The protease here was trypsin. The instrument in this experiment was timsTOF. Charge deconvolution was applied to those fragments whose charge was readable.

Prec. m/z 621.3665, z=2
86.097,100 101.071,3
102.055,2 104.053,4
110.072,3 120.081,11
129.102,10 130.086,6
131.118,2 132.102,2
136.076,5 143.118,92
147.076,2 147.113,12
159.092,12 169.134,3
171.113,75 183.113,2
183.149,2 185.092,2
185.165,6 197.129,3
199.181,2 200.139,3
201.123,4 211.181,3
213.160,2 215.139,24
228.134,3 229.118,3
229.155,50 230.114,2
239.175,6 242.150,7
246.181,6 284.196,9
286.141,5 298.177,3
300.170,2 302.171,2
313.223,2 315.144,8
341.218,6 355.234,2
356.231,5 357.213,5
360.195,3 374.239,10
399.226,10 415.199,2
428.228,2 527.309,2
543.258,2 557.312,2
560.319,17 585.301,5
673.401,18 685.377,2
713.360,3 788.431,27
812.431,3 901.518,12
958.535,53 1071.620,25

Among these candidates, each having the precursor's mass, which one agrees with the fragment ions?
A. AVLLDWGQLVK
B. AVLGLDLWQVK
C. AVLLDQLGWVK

B

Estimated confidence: 99%
Peak labels:
147.113	y1
246.181	y2
374.239	y3
560.319	y4
673.401	y5
788.431	y6
901.518	y7
958.535	y8
1071.620	y9
171.113	b2
284.196	b3
341.218	b4
129.102	y1-18
130.086	y1-17
229.155	y2-17
356.231	y3-18
357.213	y3-17
527.309	y9-18^2
143.118	a2
313.223	a4
185.165	internal VL-28
200.139	internal QV-28
201.123	internal LD-28
213.160	internal VL
228.134	internal QV
229.118	internal LD
286.141	internal GLD
300.170	internal LW
315.144	internal WQ
399.226	internal LGLD
415.199	internal DLW
428.228	internal LWQ
543.258	internal DLWQ
86.097	L/I immonium
101.071	Q immonium
159.092	W immonium